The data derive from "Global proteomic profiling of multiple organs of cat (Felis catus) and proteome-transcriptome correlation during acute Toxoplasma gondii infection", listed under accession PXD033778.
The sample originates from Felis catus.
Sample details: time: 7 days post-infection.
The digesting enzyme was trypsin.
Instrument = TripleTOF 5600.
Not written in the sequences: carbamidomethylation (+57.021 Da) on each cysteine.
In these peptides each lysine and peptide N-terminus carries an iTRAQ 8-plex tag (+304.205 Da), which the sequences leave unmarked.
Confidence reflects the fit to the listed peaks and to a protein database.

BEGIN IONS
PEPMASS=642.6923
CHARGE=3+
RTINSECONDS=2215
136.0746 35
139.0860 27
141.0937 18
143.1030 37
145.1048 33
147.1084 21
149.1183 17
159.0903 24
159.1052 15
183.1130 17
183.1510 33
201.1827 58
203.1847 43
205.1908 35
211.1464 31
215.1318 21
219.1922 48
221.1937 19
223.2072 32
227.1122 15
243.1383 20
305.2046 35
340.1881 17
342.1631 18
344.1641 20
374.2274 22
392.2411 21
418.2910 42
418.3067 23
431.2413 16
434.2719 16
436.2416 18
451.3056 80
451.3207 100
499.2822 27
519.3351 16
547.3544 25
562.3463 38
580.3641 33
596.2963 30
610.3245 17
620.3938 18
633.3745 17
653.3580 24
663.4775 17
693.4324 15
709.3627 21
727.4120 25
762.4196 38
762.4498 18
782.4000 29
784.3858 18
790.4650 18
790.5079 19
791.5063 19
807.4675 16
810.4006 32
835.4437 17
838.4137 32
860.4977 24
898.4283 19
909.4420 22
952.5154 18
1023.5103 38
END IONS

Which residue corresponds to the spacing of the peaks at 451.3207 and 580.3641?
Observed 129.0434, residue mass 129.0426, matched to glutamate (E).

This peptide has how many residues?
Residues: 11.

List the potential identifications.
MCLEANIPLEK (99%)

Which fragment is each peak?
y1 451.3207 | y2-H2O 562.3463 | y2 580.3641 | y3 693.4324 | b3 709.3627 | y4 790.5079 | y4 M+1 791.5063 | b4 838.4137 | b5 909.4420 | b6 1023.5103

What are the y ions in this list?
y1, y2, y3 and y4.

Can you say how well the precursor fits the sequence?
m/z (calc) = 642.6931; error = -1.3 ppm.

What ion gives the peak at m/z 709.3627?
Identity of m/z 709.3627: b3 - the first 3 residues (MCL), charge 1+.